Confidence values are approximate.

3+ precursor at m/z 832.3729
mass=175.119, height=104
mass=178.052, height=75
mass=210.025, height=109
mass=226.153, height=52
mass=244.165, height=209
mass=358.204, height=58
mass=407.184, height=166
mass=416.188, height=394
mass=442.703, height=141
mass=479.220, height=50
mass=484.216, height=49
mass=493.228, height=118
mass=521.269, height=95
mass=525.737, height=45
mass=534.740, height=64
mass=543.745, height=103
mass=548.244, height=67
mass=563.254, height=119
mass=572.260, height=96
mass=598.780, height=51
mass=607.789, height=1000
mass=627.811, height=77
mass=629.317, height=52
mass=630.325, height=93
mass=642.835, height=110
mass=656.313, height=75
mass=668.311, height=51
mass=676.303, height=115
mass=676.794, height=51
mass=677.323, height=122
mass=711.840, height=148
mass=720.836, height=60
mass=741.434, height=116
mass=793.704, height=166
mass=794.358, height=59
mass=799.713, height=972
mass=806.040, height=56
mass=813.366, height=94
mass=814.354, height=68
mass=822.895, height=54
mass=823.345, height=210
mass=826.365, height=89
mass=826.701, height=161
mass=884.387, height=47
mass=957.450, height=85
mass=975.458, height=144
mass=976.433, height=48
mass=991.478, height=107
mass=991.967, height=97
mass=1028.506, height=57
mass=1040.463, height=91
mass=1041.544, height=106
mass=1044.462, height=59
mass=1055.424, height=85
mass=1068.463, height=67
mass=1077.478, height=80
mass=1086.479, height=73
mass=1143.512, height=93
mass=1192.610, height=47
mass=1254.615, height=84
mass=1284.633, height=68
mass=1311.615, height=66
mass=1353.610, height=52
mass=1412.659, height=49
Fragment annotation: y2 at 244.165, y5 at 548.244, y9 at 975.458, y12^2 at 676.794, y19^2 at 1040.463, b4 at 416.188, b6 at 676.303, b7 at 813.366, b7^2 at 407.184, b8 at 884.387, b8^2 at 442.703, b9^2 at 493.228, b10 at 1086.479, b10^2 at 543.745, b11 at 1143.512, b11^2 at 572.260, b13^2 at 677.323, y2-H2O at 226.153, y9-H2O at 957.450, y9-H2O^2 at 479.220, y10-H3PO4 at 1044.462, y12-H3PO4 at 1254.615, y12-H3PO4^2 at 627.811, y13-H3PO4 at 1311.615, y13-H3PO4^2 at 656.313, y14-H3PO4 at 1412.659, y19-H3PO4^2 at 991.478, b9-H2O^2 at 484.216, b10-H2O at 1068.463, b10-H2O^2 at 534.740, b11-H2O^2 at 563.254, b13-H2O^2 at 668.311, b14-H3PO4^2 at 711.840, b21-H3PO4^2 at 1077.478, precursor-H3PO4^3 at 799.713, precursor-H2O^3 at 826.365, precursor-NH3^3 at 826.701, y19-H3PO4^2+i at 991.967
Leading candidate: GRSDPYHATTGPLS[Phospho]PSKDC[Carbamidomethyl]GSPK - probable
Formula: C101H160N31O39PS
Calculated mass: 2494.0948 Da
Error: +0.8 ppm
Matched intensity: 61%
Backbone bonds with an ion: 11 of 22
From protein: Gap junction alpha-1 protein (Gja1, P23242)

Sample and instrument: Sample species: Mus musculus. Sample details: strain: E14TG2a embryonic stem cells; material: nuclear extract; genotype: control (no tagged E2F6); treatment: anti-HA immunoprecipitation. Instrument for these spectra: Q Exactive Plus.